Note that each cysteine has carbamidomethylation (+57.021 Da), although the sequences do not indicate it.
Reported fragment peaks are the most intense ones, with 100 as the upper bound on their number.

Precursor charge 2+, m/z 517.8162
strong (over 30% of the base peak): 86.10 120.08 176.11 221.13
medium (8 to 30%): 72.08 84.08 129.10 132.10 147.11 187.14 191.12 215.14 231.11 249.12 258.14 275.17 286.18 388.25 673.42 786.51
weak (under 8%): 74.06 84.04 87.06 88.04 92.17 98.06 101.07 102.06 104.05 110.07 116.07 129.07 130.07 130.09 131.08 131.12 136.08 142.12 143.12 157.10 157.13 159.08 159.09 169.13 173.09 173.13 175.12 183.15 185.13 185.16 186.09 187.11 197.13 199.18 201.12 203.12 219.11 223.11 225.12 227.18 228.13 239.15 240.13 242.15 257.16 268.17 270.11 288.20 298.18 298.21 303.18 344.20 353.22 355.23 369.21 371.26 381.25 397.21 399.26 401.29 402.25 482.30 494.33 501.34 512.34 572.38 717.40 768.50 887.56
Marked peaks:
ion	m/z
immonium T	74.06
immonium Q-NH3	84.04
immonium K-NH3	84.08
immonium L/I	86.10
immonium Q	101.07
immonium F	120.08
y1-H2O	129.10
y1-NH3	130.09
y1	147.11
int AL-CO	157.13
int TA	173.09
int AL	185.13
int TL-CO	187.14
int TL-H2O	197.13
int LL-CO	199.18
int TL	215.14
a2	221.13
int LL	227.18
b2-H2O	231.11
int LQ	242.15
b2	249.12
y2-H2O	257.16
y2-NH3	258.14
int LTA-H2O	268.17
y2	275.17
int LTA	286.18
int ALL	298.21
b3-H2O	344.20
int LLQ	355.23
y3	388.25
int LTAL	399.26
y4	501.34
y5	572.38
y6	673.42
y7-H2O	768.50
y7	786.51
y8	887.56
Possible identities:
* FTLTALLQK | 0.99
Modified residues: none
Elemental formula: C49H83N11O13
Error: +0.6 ppm
Intensity explained: 72%
Backbone bonds with an ion: 8 of 8
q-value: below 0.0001
Species: Aliivibrio salmonicida

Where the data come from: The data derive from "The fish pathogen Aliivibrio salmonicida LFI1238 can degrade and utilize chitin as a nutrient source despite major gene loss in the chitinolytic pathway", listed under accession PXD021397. The sample analysed here came from Aliivibrio salmonicida LFI1238. Sample conditions: strain: LFI1238; medium: minimal medium with 1% beta-chitin as sole carbon source; time: mid-exponential phase. Enzyme: trypsin. Mass spectrometer Q Exactive, fragmentation HCD.